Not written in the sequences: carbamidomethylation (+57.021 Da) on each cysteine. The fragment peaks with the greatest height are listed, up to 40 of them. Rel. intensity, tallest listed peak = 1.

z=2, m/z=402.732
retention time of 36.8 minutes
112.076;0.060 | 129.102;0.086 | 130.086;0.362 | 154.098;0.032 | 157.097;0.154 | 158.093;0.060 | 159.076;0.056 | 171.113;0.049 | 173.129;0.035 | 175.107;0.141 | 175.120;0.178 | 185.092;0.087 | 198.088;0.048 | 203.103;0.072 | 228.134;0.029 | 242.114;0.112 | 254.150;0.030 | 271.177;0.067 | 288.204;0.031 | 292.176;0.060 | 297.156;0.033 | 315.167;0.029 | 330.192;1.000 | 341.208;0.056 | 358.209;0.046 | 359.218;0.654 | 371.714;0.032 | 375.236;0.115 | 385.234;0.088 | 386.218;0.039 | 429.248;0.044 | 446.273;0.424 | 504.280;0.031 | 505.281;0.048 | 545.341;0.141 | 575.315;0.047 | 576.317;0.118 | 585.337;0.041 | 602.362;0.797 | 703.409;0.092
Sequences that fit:
- TTGVASLR (99%)
PTMs: none | Theoretical neutral mass: 803.4501 Da | Protein: Probable 6-phosphogluconate dehydrogenase,decarboxylating Gnd2 (gnd2, O06574) | Observed mass: 803.449 Da
Fragment assignments:
129.102 → internal-GV-CO
157.097 → internal-GV
158.093 → y1-NH3
159.076 → internal-TG
171.113 → internal-VA
175.107 → a2
175.120 → y1
185.092 → b2-H2O
203.103 → b2
228.134 → internal-GVA
242.114 → b3-H2O
271.177 → y2-NH3
288.204 → y2
315.167 → internal-GVAS
358.209 → y3-NH3
375.236 → y3
429.248 → y4-NH3
446.273 → y4
545.341 → y5
585.337 → y6-NH3
602.362 → y6
703.409 → y7

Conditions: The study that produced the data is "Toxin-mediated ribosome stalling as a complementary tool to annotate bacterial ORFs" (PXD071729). Sample organism: Mycobacterium tuberculosis H37Rv. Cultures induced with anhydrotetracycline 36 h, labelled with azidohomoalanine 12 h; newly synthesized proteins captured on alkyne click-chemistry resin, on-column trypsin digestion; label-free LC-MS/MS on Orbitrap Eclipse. The proteins had been digested by trypsin. Which instrument? Orbitrap Eclipse.